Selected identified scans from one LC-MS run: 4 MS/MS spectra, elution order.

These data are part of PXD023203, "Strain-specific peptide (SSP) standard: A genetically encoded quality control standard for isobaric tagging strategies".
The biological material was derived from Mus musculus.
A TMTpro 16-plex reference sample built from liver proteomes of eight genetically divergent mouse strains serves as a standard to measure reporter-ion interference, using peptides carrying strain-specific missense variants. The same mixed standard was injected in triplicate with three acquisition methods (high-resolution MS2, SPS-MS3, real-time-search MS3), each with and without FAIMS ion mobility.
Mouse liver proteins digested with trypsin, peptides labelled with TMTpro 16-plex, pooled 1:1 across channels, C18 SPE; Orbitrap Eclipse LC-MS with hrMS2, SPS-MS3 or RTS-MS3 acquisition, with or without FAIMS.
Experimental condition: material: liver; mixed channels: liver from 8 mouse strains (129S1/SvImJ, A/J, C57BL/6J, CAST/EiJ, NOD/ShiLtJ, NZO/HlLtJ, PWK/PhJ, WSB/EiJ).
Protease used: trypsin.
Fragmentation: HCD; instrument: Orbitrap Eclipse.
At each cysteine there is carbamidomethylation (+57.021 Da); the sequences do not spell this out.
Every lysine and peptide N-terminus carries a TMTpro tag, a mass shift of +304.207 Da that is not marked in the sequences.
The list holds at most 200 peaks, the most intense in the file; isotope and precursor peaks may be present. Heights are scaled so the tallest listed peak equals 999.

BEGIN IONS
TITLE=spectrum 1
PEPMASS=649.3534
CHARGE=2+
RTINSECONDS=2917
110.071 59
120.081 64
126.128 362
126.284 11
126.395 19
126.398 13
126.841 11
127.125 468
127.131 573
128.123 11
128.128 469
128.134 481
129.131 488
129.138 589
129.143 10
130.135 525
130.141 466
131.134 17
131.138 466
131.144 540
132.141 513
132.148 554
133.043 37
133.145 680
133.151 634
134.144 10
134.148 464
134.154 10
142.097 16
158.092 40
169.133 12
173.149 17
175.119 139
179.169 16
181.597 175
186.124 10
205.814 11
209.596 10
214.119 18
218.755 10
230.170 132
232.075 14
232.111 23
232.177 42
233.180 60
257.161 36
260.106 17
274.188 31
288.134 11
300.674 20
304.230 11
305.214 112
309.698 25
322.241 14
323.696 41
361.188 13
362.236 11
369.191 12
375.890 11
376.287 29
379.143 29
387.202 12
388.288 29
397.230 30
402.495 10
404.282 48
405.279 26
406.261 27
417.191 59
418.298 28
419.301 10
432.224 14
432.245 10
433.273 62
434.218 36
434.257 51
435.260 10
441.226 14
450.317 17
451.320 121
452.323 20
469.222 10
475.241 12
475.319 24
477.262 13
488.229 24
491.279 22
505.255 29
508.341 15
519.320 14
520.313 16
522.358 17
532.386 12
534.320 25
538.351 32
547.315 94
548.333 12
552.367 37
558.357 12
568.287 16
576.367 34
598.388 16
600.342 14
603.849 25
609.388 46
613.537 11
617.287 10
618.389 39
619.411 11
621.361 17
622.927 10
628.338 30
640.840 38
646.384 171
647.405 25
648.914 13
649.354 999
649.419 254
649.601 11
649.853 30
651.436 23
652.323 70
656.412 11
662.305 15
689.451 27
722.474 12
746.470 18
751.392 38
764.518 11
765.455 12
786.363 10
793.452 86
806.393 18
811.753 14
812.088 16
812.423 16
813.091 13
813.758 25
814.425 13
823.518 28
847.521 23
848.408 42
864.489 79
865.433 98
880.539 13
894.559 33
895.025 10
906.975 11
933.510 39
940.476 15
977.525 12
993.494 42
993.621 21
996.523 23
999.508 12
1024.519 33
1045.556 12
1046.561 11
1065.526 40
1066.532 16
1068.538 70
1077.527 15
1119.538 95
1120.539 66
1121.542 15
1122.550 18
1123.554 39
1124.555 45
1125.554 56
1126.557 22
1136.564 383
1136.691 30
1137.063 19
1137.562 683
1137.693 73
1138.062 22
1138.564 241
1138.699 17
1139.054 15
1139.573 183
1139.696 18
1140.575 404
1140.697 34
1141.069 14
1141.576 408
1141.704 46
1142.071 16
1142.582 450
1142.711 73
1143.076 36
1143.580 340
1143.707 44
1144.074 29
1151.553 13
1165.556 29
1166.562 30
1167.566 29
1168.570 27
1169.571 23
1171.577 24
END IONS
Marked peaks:
175.119  y1 +R
274.188  y2 +V
434.218  y3 +C
505.255  y4 +A
652.323  y5 +F
751.392  y6 +V
865.433  y7 +N
433.273  b1 +Q
547.315  b2 +N
646.384  b3 +V
793.452  b4 +F
864.489  b5 +A
1024.519  b6 +C
158.092  y1-NH3
257.161  y2-NH3
417.191  y3-NH3
488.229  y4-NH3
848.408  y7-NH3
405.279  a1
519.320  a2
618.389  a3
765.455  a4
996.523  a6
640.840  precursor-NH3^2
649.354  precursor^2
361.188  int(NVF)
379.143  int(FAC)
432.224  int(NVFA)
120.081  immonium F
133.043  immonium C(cam)
305.214  cleaved tag
126.128  reporter
127.125  reporter
127.131  reporter
128.123  reporter
128.128  reporter
128.134  reporter
129.131  reporter
129.138  reporter
129.143  reporter
130.135  reporter
130.141  reporter
131.134  reporter
131.138  reporter
131.144  reporter
132.141  reporter
132.148  reporter
133.145  reporter
133.151  reporter
134.144  reporter
134.148  reporter
134.154  reporter
649.853  precursor^2+i
Best hit: QNVFACVR
Estimated confidence: very strong
Modifications: only the fixed ones | Precursor error: -0.8 ppm | Matched intensity: 61% | Backbone bonds with an ion: 7 of 7 | Neutral mass: 1296.692 Da

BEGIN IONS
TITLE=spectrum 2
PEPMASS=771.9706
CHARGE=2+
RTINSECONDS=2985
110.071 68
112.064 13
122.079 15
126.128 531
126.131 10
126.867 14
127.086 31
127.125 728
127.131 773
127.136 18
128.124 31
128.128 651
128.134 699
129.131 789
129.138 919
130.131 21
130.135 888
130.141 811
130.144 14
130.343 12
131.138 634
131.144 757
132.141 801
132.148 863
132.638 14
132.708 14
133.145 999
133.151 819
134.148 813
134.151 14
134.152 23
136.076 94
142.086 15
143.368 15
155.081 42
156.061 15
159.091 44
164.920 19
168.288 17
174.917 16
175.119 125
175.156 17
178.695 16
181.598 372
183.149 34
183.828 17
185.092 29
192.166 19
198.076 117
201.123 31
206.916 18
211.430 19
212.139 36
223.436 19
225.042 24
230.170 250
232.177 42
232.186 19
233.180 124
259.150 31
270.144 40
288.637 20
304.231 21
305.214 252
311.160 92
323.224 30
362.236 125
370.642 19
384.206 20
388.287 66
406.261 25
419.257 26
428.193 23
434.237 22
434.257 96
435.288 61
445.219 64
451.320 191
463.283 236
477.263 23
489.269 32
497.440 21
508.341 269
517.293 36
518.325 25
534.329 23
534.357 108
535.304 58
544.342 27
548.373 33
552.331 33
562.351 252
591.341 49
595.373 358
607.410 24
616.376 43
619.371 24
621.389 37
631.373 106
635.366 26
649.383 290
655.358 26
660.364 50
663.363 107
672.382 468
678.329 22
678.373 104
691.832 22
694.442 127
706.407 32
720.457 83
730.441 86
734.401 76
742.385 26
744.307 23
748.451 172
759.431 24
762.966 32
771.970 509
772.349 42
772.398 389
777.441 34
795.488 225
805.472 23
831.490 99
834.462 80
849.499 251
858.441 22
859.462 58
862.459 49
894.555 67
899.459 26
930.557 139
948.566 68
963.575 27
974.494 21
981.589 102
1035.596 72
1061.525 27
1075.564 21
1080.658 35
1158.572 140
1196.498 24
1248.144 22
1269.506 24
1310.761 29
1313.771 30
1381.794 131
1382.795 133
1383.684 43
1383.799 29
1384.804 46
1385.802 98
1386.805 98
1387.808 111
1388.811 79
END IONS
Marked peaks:
451.320  y1 +K
508.341  y2 +G
595.373  y3 +S
694.442  y4 +V
795.488  y5 +T
894.555  y6 +V
981.589  y7 +S
1080.658  y8 +V
362.236  b1 +G
463.283  b2 +T
562.351  b3 +V
649.383  b4 +S
748.451  b5 +V
849.499  b6 +T
948.566  b7 +V
1035.596  b8 +S
963.575  y7-H2O
544.342  b3-H2O
631.373  b4-H2O
730.441  b5-H2O
831.490  b6-H2O
930.557  b7-H2O
435.288  a2
534.357  a3
621.389  a4
720.457  a5
762.966  precursor-H2O^2
771.970  precursor^2
201.123  int(TV)
305.214  cleaved tag
126.128  reporter
126.131  reporter
127.125  reporter
127.131  reporter
127.136  reporter
128.124  reporter
128.128  reporter
128.134  reporter
129.131  reporter
129.138  reporter
130.131  reporter
130.135  reporter
130.141  reporter
130.144  reporter
131.138  reporter
131.144  reporter
132.141  reporter
132.148  reporter
133.145  reporter
133.151  reporter
134.148  reporter
134.151  reporter
134.152  reporter
Best hit: GTVSVTVSGK
Estimated confidence: very strong
Modifications: only the fixed ones | Precursor error: -0.5 ppm | Matched intensity: 75% | Backbone bonds with an ion: 9 of 9 | Neutral mass: 1541.927 Da

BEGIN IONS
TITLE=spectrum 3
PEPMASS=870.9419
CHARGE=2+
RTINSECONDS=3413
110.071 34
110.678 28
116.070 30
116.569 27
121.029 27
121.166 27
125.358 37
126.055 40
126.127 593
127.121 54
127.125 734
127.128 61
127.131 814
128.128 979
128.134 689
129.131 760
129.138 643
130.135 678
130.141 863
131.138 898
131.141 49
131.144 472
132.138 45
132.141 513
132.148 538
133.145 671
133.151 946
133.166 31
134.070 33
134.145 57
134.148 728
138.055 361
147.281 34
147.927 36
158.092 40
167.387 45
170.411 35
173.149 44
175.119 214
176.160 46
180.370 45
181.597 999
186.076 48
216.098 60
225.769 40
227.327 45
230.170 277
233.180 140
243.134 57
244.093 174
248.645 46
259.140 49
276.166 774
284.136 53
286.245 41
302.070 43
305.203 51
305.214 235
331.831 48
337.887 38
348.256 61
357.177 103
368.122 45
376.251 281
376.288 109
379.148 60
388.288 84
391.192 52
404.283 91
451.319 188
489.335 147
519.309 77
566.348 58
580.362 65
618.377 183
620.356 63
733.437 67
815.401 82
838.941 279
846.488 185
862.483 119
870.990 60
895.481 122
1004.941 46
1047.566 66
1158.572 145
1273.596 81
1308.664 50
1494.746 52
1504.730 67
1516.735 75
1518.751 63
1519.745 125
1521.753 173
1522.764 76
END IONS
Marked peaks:
175.119  y1 +R
276.166  y2 +T
391.192  y3 +D
404.283  b1 +V
519.309  b2 +D
620.356  b3 +T
733.437  b4 +L
862.483  b5 +E
158.092  y1-NH3
259.140  y2-NH3
815.401  y7-CH4SO
1158.572  y10-CH4SO
1273.596  y11-CH4SO
376.288  a1
838.941  precursor-CH4SO^2
357.177  int(LEN)
305.214  cleaved tag
126.127  reporter
127.121  reporter
127.125  reporter
127.128  reporter
127.131  reporter
128.128  reporter
128.134  reporter
129.131  reporter
129.138  reporter
130.135  reporter
130.141  reporter
131.138  reporter
131.141  reporter
131.144  reporter
132.138  reporter
132.141  reporter
132.148  reporter
133.145  reporter
133.151  reporter
134.145  reporter
134.148  reporter
Best hit: VDTLENQVM(ox)DTR
Estimated confidence: very strong
Modifications: oxidation on M9 | Precursor error: +0.5 ppm | Matched intensity: 72% | Backbone bonds with an ion: 8 of 11 | Neutral mass: 1739.869 Da

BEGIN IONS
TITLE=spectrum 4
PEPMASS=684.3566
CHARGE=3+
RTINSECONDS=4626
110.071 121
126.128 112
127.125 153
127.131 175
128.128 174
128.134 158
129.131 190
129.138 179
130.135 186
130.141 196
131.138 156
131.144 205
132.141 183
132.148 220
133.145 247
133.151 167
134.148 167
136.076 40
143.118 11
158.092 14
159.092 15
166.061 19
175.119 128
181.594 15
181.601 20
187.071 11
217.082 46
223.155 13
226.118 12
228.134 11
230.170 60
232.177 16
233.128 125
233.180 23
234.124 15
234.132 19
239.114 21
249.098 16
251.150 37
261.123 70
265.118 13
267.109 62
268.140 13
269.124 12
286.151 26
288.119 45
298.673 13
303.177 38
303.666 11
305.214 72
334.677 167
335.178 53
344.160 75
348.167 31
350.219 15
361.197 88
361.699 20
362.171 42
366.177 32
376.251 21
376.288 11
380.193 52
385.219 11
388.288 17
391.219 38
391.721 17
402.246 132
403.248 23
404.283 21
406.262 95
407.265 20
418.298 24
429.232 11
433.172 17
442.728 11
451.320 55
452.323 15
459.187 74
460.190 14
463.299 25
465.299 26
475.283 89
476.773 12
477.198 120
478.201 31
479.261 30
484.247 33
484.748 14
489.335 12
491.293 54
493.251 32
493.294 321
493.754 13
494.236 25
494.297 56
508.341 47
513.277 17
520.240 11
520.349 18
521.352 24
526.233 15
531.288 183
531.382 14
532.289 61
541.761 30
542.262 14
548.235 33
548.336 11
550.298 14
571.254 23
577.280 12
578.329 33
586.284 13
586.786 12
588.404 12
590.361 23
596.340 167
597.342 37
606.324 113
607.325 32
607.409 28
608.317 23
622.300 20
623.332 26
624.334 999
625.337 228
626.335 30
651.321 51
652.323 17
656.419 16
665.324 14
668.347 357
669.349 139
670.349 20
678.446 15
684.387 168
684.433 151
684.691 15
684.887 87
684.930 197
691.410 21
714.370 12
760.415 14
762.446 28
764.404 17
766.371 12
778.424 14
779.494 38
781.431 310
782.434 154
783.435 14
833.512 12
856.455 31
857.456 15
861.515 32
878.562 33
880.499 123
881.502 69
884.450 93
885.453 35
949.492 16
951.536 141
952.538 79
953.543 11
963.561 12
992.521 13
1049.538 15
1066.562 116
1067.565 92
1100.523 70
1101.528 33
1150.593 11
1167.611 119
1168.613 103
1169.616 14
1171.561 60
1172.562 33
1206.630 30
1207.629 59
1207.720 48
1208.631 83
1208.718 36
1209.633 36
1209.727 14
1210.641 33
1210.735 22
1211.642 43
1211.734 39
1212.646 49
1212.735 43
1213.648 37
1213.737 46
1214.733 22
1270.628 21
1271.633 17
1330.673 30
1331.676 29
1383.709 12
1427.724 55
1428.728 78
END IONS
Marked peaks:
175.119  y1 +R
303.177  y2 +Q
402.246  y3 +V
531.288  y4 +E
668.347  y5 +H
334.677  y5^2
781.431  y6 +I
391.219  y6^2
880.499  y7 +V
951.536  y8 +A
1066.562  y9 +D
1167.611  y10 +T
1330.673  y11 +Y
1427.724  y12 +P
714.370  y12^2
406.262  b1 +T
493.294  b2 +S
624.334  b3 +M
884.450  b5 +PY
1100.523  b7 +TD
1171.561  b8 +A
1270.628  b9 +V
1383.709  b10 +I
158.092  y1-NH3
286.151  y2-NH3
385.219  y3-NH3
513.277  y4-H2O
651.321  y5-NH3
764.404  y6-NH3
1049.538  y9-NH3
1150.593  y10-NH3
475.283  b2-H2O
606.324  b3-H2O
465.299  a2
596.340  a3
856.455  a5
187.071  int(DA)
217.082  int(TD)
223.155  int(IH-CO)
228.134  int(VQ)
233.128  int(PY-CO)
239.114  int(HE-CO)
249.098  int(HE-H2O)
251.150  int(IH)
261.123  int(PY)
265.118  int(YT)
267.109  int(HE)
288.119  int(TDA)
344.160  int(PYT-H2O)
348.167  int(HEV-H2O)
350.219  int(VIH)
362.171  int(PYT)
366.177  int(HEV)
380.193  int(IHE)
477.198  int(PYTD)
479.261  int(VIHE)
494.236  int(HEVQ)
548.235  int(PYTDA)
110.071  immonium H
136.076  immonium Y
305.214  cleaved tag
126.128  reporter
127.125  reporter
127.131  reporter
128.128  reporter
128.134  reporter
129.131  reporter
129.138  reporter
130.135  reporter
130.141  reporter
131.138  reporter
131.144  reporter
132.141  reporter
132.148  reporter
133.145  reporter
133.151  reporter
134.148  reporter
234.132  int(PY-CO)+i
335.178  y5^2+i
391.721  y6^2+i
403.248  y3+i
407.265  b1+i
478.201  int(PYTD)+i
494.297  b2+i
532.289  y4+i
597.342  a3+i
607.325  b3-H2O+i
625.337  b3+i
626.335  b3+2i
652.323  y5-NH3+i
669.349  y5+i
670.349  y5+2i
782.434  y6+i
783.435  y6+2i
857.456  a5+i
881.502  y7+i
885.453  b5+i
952.538  y8+i
953.543  y8+2i
1067.565  y9+i
1101.528  b7+i
1168.613  y10+i
1169.616  y10+2i
1172.562  b8+i
1271.633  b9+i
1331.676  y11+i
1428.728  y12+i
Best hit: TSMPYTDAVIHEVQR
Estimated confidence: very strong
Modifications: only the fixed ones | Precursor error: +0.1 ppm | Matched intensity: 78% | Backbone bonds with an ion: 14 of 14 | Neutral mass: 2050.048 Da